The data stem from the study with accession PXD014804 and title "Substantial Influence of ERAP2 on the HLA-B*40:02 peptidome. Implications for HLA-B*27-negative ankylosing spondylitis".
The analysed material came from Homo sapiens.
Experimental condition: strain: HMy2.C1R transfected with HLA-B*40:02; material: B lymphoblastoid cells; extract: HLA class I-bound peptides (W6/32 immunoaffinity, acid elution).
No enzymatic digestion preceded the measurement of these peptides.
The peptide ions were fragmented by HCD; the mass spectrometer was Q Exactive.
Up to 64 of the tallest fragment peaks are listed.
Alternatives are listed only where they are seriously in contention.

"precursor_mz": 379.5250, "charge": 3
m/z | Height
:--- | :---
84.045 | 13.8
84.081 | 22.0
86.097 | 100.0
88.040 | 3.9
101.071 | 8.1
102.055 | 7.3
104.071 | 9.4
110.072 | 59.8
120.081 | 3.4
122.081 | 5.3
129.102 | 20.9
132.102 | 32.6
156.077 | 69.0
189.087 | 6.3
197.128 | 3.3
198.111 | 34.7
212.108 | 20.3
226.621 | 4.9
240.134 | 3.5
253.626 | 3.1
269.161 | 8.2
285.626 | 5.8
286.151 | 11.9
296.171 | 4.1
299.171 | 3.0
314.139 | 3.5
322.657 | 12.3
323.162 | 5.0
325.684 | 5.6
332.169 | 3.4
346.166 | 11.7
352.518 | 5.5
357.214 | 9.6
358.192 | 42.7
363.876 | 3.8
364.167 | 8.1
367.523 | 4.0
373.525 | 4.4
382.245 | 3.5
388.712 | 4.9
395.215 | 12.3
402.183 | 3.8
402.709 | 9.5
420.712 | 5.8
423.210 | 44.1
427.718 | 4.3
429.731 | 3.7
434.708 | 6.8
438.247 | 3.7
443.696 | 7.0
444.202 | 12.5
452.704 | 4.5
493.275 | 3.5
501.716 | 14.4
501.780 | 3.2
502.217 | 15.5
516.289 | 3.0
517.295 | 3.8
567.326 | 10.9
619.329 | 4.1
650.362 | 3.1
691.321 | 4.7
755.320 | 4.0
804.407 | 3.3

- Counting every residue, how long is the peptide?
  Number of residues: 9.

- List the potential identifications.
  1. REHM[+15.9949]GQLLH: 99%

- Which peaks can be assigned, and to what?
  imm(L/I): 86.097
y1: 156.077
imm(H): 110.072
b3: 423.210
parent-CH4SO^3+: 358.192
b3^2+: 212.108
imm(E-H2O): 84.045
a3: 395.215
b2: 286.151
y5: 567.326
y2: 269.161
imm(Q): 101.071
imm(E): 102.055
b7^2+: 434.708
b4^2+: 285.626
parent-H2O^3+: 373.525
b6: 755.320
b5^2+: 314.139
y3: 382.245
y4-NH3: 493.275
b7-CH4SO: 804.407
y6-CH4SO: 650.362
internal GQL: 299.171

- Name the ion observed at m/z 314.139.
  The peak at m/z 314.139 comes from b5^2+, that is, the first 5 residues (REHMG), charge 2+.

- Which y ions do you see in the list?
  y1, y2, y3 and y5.